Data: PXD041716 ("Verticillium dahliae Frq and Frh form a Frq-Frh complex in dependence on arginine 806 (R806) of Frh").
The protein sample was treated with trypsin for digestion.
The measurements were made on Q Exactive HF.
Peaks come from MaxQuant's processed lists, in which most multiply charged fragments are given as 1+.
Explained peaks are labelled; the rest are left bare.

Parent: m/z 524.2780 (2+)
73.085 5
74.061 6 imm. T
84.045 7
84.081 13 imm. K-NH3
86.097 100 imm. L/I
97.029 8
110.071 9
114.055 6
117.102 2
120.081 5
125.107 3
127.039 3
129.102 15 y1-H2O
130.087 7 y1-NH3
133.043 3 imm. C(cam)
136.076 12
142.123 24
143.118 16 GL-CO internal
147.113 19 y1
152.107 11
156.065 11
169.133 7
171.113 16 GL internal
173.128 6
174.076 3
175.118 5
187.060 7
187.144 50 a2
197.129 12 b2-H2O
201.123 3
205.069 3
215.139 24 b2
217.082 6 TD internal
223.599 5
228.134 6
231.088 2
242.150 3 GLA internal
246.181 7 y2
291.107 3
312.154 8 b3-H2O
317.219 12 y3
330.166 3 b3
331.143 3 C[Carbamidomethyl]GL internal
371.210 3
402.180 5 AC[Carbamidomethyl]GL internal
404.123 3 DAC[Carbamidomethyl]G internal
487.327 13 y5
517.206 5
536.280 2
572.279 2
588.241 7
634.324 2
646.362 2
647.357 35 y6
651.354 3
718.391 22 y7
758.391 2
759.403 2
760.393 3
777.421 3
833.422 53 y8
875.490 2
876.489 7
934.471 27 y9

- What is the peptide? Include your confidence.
  LTDAC[Carbamidomethyl]GLAVK (99%)

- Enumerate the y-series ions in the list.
  y1, y2, y3, y5, y6, y7, y8 and y9.

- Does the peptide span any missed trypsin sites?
  No missed sites.